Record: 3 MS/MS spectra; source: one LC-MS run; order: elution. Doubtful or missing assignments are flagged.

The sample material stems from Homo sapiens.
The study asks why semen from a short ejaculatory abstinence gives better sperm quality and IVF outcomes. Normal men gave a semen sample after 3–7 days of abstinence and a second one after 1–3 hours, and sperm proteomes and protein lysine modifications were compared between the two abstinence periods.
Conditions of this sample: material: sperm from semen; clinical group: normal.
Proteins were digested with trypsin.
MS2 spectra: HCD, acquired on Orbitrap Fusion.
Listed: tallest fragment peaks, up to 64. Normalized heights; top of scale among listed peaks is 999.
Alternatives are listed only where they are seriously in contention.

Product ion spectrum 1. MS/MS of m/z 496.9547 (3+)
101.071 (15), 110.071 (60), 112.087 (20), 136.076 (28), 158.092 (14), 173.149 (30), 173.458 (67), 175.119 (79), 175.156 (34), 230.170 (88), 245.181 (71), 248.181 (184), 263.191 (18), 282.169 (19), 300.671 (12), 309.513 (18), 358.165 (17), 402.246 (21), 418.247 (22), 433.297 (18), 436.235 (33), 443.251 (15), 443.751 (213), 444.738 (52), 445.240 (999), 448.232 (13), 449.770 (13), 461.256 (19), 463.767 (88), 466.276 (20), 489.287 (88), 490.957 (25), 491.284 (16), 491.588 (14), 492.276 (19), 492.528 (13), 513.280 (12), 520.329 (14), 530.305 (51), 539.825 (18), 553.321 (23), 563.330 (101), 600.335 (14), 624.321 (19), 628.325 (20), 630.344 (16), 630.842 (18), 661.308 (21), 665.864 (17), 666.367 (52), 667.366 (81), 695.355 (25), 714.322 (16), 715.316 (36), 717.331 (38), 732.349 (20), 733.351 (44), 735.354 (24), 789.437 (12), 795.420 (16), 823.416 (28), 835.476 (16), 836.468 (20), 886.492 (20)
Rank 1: [TMT6plex]-TSAPPSRPPPPR
ID confidence: 0.90
Lower-ranked matches: none
Backbone bonds with an ion: 5 of 11 | Order not shown by the fragments: T1-S2, P4-R7
Ions assigned: y8-NH3++ (443.751), y5 (563.330), b7++ (463.767), intact tag (230.170), b3 (489.287), y1 (175.119), b2 (418.247), y4 (466.276), imm. R-NH3 (112.087), y8-NH3 (886.492), y9-NH3++ (492.276), y5++ (282.169), y8-H2O++ (443.251), y1-NH3 (158.092), b10-H2O++ (600.335), y7-NH3 (789.437)

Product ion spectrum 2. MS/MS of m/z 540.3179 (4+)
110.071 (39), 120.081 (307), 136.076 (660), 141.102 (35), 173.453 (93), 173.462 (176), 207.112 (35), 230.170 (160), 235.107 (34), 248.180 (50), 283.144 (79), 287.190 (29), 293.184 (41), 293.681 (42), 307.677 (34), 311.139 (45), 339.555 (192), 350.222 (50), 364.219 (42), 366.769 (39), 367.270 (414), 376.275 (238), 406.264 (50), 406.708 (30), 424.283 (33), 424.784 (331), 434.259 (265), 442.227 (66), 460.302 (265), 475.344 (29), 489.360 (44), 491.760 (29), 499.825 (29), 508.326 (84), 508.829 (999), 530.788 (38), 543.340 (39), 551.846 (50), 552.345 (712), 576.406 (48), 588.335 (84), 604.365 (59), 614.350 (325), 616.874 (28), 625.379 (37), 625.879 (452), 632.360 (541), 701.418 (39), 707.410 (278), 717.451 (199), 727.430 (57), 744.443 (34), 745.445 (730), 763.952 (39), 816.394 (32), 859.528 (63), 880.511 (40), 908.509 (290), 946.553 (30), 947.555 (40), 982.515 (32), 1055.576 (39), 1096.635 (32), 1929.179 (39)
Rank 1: unassigned

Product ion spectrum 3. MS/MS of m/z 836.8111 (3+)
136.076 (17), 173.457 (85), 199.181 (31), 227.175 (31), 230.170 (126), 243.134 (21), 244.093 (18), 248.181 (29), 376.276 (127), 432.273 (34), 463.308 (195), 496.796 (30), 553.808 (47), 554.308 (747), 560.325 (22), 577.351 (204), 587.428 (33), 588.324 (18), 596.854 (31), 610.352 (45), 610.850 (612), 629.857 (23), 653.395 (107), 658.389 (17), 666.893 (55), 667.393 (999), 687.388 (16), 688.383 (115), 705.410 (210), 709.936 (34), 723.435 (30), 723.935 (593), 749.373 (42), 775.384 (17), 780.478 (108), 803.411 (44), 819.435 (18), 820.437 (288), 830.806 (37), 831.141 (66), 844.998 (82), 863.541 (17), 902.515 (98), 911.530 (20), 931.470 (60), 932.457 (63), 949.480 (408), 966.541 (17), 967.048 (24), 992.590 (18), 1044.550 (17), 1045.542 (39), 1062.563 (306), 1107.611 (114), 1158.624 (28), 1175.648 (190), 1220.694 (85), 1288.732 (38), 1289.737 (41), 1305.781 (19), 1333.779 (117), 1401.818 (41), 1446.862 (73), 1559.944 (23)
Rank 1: [TMT6plex]-K[TMT6plex]FEEDLLLLEDQNSK[TMT6plex]
ID confidence: 0.99
Lower-ranked matches: none
Backbone bonds with an ion: 13 of 14 | Order not shown by the fragments: F2-E3
Ions assigned: b7++ (667.393), b5++ (554.308), b6++ (610.850), b8++ (723.935), y6 (949.480), y7 (1062.563), y5 (820.437), y4 (705.410), y3 (577.351), y2 (463.308), y8 (1175.648), y1 (376.276), intact tag (230.170), b7 (1333.779), y4-NH3 (688.383), b5 (1107.611), b9++ (780.478), b11++ (902.515), b6 (1220.694), b10++ (844.998), b8 (1446.862), parent-NH3+++ (831.141), y6-NH3 (932.457), y6-H2O (931.470), y5-NH3 (803.411), y9 M+1 (1289.737), y10 (1401.818), y7-NH3 (1045.542), y9 (1288.732), parent-H2O+++ (830.806), b3++ (432.273), b1 (587.428), int. LL (227.175), int. LL-CO (199.181), b4++ (496.796), y8-NH3 (1158.624), b12++ M+1 (967.048), b9 (1559.944), y3-NH3 (560.325), int. LE (243.134), a7 (1305.781), y8++ (588.324), int. DQ (244.093), b4 (992.590), y7-H2O (1044.550), b12++ (966.541), b7-H2O++ (658.389), b3 (863.541)